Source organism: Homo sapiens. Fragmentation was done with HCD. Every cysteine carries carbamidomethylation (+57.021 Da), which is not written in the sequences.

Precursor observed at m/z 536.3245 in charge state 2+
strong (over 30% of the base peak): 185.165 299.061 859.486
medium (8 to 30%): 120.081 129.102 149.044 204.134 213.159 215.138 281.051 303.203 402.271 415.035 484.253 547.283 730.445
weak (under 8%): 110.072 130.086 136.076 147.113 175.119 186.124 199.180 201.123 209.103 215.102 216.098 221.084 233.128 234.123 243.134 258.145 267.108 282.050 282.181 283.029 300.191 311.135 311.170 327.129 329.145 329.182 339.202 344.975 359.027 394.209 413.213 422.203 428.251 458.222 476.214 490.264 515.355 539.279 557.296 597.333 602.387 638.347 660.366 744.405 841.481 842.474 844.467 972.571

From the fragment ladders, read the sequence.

In neutral form, the 2+ precursor at m/z 536.3245 has a mass of 1070.634 Da.

The y ladder begins at 19.018 (water plus a proton) and is read from the C-terminus:
y1 147.113: +128.095 = K
y2 204.134: +57.021 = G
y3 303.203: +99.069 = V
y4 402.271: +99.068 = V
y5 515.355: +113.084 = L/I
y6 602.387: +87.032 = S
y ion 730.445: +128.058 = possibly Q, or A + G (order not shown)
y ion 859.486: +129.041 = E
y ion 972.571: +113.085 = L/I
What remains between the final y ion and the whole peptide (MH+)? 99.07 = V

The b series is read from the N-terminus and starts from a proton (1.007):
b2 213.159: +212.152 = possibly L/I + V (order not shown)
b ion 557.296: +344.137 = an unresolved gap

From these steps alone: VLE(128.058 Da)SLVVGK. L = Leu or Ile.

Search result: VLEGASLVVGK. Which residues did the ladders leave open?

Gap 128.058 -> GA (128.059)
Whole peptide: calculated 1070.634 Da, measured 1070.634.

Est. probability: 99%
Annotation:
185.165	a2
859.486	y9
213.159	b2
730.445	y8
303.203	y3
129.102	y1-H2O
204.134	y2
402.271	y4
215.138	LE-CO internal
602.387	y6
539.279	b6-H2O
841.481	y9-H2O
201.123	SL internal
147.113	y1
243.134	LE internal
216.098	GAS internal
130.086	y1-NH3
515.355	y5
972.571	y10
186.124	y2-H2O
557.296	b6
329.182	GASL internal
300.191	SLV internal
282.181	SLV-H2O internal